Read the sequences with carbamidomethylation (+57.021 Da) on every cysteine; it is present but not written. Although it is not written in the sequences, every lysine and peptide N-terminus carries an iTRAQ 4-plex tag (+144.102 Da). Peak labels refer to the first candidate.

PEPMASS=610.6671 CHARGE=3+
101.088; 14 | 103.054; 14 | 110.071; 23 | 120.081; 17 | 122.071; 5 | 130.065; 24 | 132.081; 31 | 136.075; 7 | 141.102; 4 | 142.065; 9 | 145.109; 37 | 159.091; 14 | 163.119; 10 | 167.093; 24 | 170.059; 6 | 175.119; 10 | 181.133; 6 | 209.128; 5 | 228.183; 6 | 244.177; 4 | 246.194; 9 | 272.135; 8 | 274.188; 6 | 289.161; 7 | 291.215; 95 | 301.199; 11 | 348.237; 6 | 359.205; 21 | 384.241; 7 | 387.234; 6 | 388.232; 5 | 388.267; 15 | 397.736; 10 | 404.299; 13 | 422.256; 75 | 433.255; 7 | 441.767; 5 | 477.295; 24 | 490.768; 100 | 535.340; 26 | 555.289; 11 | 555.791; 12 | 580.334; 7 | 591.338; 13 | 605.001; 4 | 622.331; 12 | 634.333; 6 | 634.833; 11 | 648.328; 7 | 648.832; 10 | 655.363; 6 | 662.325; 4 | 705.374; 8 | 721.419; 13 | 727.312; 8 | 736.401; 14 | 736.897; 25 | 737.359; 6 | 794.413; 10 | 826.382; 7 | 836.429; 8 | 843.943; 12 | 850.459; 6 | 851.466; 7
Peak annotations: imm. Y 136.075 | intact tag 145.109 | imm. W 159.091 | b_1 244.177 | y_1-NH3 274.188 | y_1 291.215 | b_2 359.205 | b_4²⁺ 397.736 | y_2 422.256 | b_5²⁺ 433.255 | b_6²⁺ 490.768 | y_3 535.340 | b_7²⁺ 555.289 | b_7²⁺ 13C 555.791 | internal DYKA 622.331 | b_8²⁺ 648.328 | b_8²⁺ 13C 648.832 | y_4 721.419 | y_9²⁺ 736.401 | y_5 850.459 | y_5 13C 851.466
Proposed sequence: VDYKADEWLMK (0.99)
Mods: only the fixed ones
Error: +2.0 ppm
Measured neutral mass: 1828.979 Da

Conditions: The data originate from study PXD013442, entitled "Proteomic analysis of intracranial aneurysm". Sample organism: Homo sapiens. The sample: material: brain vessel tissue; groups in itraq mix: control and three intracranial aneurysm subgroups (pooled). Protein digestion was performed with trypsin. The measurements used LTQ Orbitrap as the mass spectrometer and HCD for fragmentation.